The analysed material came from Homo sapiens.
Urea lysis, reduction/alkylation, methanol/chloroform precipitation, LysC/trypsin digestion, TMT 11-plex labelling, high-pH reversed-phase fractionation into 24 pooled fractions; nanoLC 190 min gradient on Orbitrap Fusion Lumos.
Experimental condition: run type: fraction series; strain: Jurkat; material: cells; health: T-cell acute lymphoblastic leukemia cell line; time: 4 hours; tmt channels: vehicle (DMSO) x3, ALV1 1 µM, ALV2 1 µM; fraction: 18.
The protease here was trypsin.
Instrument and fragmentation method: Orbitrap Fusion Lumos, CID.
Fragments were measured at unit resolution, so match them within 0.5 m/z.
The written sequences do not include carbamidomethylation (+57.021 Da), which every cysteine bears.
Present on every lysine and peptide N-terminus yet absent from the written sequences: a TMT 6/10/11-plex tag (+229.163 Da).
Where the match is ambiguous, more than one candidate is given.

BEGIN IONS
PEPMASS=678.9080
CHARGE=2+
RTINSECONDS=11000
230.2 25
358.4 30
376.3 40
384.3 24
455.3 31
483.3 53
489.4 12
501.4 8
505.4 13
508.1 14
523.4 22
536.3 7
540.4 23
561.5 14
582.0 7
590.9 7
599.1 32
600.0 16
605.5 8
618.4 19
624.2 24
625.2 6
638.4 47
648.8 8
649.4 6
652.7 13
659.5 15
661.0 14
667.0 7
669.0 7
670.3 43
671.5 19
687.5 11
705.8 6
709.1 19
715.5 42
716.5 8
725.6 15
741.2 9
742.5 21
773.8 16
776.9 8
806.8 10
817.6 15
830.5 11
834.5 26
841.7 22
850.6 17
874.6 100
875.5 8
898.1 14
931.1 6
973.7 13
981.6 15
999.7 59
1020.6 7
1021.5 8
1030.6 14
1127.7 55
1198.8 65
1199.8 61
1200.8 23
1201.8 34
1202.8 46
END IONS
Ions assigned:
376.3,y1 +K
523.4,y2 +F
817.6,y4 +FF
874.6,y5 +G
973.7,y6 +V
1030.6,y7 +G
384.3,b2 +PG
483.3,b3 +V
540.4,b4 +G
687.5,b5 +F
834.5,b6 +F
981.6,b7 +F
358.4,y1-H2O
505.4,y2-H2O
455.3,a3
670.3,p-H2O++
875.5,y5 isotope
Interpretation: PGVGFFFK (confidence 99%)
Precursor mass error: +0.5 ppm
Bonds covered: 7 of 7
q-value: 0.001
From protein: Calmodulin-regulated spectrin-associated protein 1 (CAMSAP1, Q5T5Y3)
Location: 1267-1274
Residues whose order the peaks leave open: none